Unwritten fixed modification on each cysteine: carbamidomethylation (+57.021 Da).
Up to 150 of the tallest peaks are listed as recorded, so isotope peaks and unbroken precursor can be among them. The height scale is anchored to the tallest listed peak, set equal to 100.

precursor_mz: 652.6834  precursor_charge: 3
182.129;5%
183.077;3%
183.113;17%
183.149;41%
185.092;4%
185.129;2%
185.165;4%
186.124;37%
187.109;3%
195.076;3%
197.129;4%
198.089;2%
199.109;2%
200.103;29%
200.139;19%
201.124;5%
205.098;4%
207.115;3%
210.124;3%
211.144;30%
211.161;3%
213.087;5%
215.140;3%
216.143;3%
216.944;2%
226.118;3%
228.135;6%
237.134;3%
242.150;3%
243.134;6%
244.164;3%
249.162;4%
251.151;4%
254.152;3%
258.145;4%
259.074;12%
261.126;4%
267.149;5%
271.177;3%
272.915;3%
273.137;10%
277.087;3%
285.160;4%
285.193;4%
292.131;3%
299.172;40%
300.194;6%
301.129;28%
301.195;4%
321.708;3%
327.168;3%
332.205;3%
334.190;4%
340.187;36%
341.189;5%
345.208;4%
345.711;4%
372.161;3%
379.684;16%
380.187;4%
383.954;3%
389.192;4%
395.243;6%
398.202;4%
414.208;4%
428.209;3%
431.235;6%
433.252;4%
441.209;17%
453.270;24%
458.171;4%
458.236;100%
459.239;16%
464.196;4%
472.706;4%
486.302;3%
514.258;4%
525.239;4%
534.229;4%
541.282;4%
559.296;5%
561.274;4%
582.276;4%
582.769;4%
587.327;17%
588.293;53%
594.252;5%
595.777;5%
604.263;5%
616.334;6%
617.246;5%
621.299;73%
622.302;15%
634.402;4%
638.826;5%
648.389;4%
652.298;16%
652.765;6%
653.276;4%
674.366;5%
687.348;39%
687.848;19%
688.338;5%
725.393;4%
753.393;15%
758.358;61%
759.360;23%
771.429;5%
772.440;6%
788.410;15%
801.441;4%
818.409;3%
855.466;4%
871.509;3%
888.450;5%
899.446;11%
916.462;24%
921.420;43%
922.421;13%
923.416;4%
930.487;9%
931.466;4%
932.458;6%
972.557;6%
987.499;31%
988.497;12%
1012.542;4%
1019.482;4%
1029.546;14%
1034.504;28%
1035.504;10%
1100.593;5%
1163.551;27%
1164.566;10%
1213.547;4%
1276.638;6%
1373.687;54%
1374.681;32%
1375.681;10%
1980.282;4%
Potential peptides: {"VAQVGKPLELYHYPADR": "99%"}
Mods: none
Calculated monoisotopic mass: 1955.0265 Da
Matched intensity: 63%
Backbone bonds with an ion: 9 of 16
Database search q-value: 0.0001
Neutral mass: 1955.028 Da
Fragment matches: 458.236 is y4; 621.299 is y5; 758.358 is y6; 1373.687 is y11; 921.420 is y7; 183.149 is int. PL-CO; 299.172 is b3; 687.348 is y11 2+; 186.124 is int. GK; 340.187 is int. PLE; 1374.681 is y11 iso1; 211.144 is int. PL; 200.103 is int. AQ; 301.129 is int. YH; 1034.504 is y8; 1163.551 is y9; 453.270 is int. PLEL; 759.360 is y6 iso1; 687.848 is y11 2+ iso1; 200.139 is int. QV-CO; 441.209 is y4-NH3; 459.239 is y4 iso1; 379.684 is y6 2+; 622.302 is y5 iso1; 753.393 is int. PLELYH; 922.421 is y7 iso1; 273.137 is int. YH-CO; 1375.681 is y11 iso2; 1035.504 is y8 iso1; 1276.638 is y10; 228.135 is int. QV; 243.134 is int. LE; 616.334 is int. PLELY; 341.189 is int. PLE iso1; 638.826 is y10 2+; 582.276 is y9 2+; 464.196 is int. YHY; 380.187 is y6 2+ iso1; 923.416 is y7 iso2; 285.193 is int. VGK; 261.126 is int. YP; 271.177 is a3; 215.140 is int. LE-CO

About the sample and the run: The sample: organism: Escherichia coli prey with Bdellovibrio bacteriovorus predator; strain: B. bacteriovorus HD100 Δbd0875 on E. coli S17-1; material: empty bdelloplasts enriched by Percoll gradient; genotype: predator deletion of bd0875 (MIDAS adhesin). The peptides result from digestion with trypsin. Fragmentation: HCD; instrument: Q Exactive.